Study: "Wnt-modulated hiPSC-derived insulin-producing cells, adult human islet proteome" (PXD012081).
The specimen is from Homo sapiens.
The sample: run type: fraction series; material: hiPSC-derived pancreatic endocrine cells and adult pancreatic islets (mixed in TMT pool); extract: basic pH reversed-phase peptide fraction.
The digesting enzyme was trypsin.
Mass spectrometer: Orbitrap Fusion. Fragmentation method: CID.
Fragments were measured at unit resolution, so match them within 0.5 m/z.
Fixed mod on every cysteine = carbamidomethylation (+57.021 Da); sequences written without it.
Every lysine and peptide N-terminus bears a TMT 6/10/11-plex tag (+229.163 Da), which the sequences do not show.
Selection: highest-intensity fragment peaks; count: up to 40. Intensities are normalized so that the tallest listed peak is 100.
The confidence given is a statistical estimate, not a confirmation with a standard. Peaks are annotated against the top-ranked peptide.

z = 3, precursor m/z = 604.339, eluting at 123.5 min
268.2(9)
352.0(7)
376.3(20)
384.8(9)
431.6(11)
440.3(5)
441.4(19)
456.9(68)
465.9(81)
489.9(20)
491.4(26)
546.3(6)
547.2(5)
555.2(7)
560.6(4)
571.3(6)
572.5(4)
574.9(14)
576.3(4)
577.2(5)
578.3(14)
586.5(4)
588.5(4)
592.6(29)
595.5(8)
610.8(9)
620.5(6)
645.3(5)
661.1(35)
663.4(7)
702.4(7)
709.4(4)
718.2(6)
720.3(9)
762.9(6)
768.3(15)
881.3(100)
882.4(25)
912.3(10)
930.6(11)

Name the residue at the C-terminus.
Lysine, K.

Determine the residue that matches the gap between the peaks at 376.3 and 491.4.
The residue mass of aspartate (D) is 115.0, which matches the gap of 115.1.

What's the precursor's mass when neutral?
1809.995 Da, the result of (m/z minus 1.00728) times 3.

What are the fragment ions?
376.3,y1
384.8,b4++
441.4,b5++
456.9,y7-H2O++
465.9,y7++
489.9,b6++
491.4,y2
546.3,b7++
574.9,b8++
592.6,y3
610.8,b9++
645.3,y4-H2O
661.1,b10++
663.4,y4
702.4,y5-H2O
709.4,b11-H2O++
720.3,y5
768.3,b4
881.3,b5
882.4,b5 13C
930.6,y7

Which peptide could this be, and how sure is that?
DM[Oxidation]YLIPLGATDK
Reliability: 99%

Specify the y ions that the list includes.
y1, y2, y3, y4, y5 and y7.

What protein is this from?
PHD finger protein 3 (PHF3, Q92576), residues 1310 to 1321.